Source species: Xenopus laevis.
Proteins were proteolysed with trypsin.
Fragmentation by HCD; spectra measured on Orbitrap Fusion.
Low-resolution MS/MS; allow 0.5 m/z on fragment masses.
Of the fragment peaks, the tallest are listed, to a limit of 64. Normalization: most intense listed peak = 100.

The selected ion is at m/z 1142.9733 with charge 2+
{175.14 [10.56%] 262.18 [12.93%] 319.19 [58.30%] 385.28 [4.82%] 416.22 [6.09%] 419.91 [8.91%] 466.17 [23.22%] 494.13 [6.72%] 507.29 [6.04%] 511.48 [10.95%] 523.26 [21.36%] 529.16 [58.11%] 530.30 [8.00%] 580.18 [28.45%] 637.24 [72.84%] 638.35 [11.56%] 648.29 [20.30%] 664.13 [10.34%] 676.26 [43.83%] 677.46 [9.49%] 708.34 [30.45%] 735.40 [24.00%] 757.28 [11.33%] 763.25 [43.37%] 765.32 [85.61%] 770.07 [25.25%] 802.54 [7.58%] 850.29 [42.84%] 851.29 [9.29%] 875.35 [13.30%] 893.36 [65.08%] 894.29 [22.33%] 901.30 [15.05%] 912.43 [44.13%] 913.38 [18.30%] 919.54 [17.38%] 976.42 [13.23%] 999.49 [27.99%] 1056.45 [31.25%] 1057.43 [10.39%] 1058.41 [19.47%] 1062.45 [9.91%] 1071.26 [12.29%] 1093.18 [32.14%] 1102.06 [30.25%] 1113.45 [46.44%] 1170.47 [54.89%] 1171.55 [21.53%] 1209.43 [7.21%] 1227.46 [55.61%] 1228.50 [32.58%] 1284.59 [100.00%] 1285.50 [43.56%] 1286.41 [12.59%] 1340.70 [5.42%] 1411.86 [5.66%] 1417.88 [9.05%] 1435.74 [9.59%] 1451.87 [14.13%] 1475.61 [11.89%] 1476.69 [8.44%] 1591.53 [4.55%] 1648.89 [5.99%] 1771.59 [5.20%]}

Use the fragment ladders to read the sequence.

Precursor: m/z 1142.9733; charge: 2+; neutral mass: 2283.932 Da.

We read the y series from the C-terminus, starting from water plus a proton (19.018):
y1 175.14: +156.12 = R
y2 262.18: +87.04 = S
y3 319.19: +57.01 = G
y4 466.17: +146.98 = F
y5 523.26: +57.09 = G
y6 580.18: +56.92 = G
y7 637.24: +57.06 = G
y8 708.34: +71.10 = A
y9 765.32: +56.98 = G
y10 912.43: +147.11 = F
y11 999.49: +87.06 = S
y12 1056.45: +56.96 = G
y13 1113.45: +57.00 = G
y14 1170.47: +57.02 = G
y15 1227.46: +56.99 = G
y16 1284.59: +57.13 = G
From the last y ion up to MH+: 1000.35 = a gap of unknown composition

From a start of one proton (1.007), the b ions read from the N-terminal end:
b(n) 529.16: +528.15 = a gap of unknown composition
b(n) 676.26: +147.10 = F
b(n) 763.25: +86.99 = S
b(n) 850.29: +87.04 = S
b(n) 1058.41: +208.12 = a gap (could be A + H, in either order)

Between the cleavages of b 850.29 and y 1284.59, by the precursor mass: 151.07 = a gap of unknown composition

From these steps alone: {528.15}FSS{151.07}GGGGGSFGAGGGFGSR.

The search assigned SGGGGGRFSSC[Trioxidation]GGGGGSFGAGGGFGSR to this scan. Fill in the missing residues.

SGGGGGR accounts for the 528.15 gap (calc. 528.240).
C[Trioxidation] accounts for the 151.07 gap (calc. 150.994).
Total: 2283.931 Da calculated, 2283.932 Da from the precursor.

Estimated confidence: high, 90%
Fragment ions:
175.14,y1
262.18,y2
319.19,y3
466.17,y4
523.26,y5
580.18,y6
637.24,y7
708.34,y8
765.32,y9
912.43,y10
999.49,y11
1056.45,y12
1113.45,y13
1170.47,y14
1227.46,y15
1284.59,y16
529.16,b7
676.26,b8
763.25,b9
850.29,b10
1058.41,b12
1209.43,y15-H2O
1591.53,y19-H2O
976.42,y22-H2O++
648.29,a8
735.40,a9
530.30,b7 M+1
638.35,y7 M+1
851.29,b10 M+1
913.38,y10 M+1
1057.43,y12 M+1
1171.55,y14 M+1
1228.50,y15 M+1
1285.50,y16 M+1